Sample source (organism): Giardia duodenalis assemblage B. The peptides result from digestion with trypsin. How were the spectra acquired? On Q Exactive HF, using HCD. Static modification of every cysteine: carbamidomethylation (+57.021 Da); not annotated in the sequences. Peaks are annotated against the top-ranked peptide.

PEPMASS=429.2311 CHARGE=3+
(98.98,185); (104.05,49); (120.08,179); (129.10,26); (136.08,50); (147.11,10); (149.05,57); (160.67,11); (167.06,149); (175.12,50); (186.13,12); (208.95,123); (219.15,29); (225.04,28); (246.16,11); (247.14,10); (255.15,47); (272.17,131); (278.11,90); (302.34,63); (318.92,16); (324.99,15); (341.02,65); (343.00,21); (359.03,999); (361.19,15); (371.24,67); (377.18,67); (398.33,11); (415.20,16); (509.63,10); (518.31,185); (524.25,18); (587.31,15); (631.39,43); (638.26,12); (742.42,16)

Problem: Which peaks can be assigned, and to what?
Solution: y(1) +R (175.12), y(2) +P (272.17), y(3) +V (371.24), y(3)²⁺ (186.13), y(4) +F (518.31), y(5) +L (631.39), b(2) +YN (278.11), b(3) +V (377.18), b(4) +F (524.25), y(2)-NH3 (255.15), b(5)-NH3 (638.26), int(NVF) (361.19), imm. M (104.05), imm. F (120.08), imm. Y (136.08)

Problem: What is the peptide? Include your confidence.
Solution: YNVFMLFVPR 99%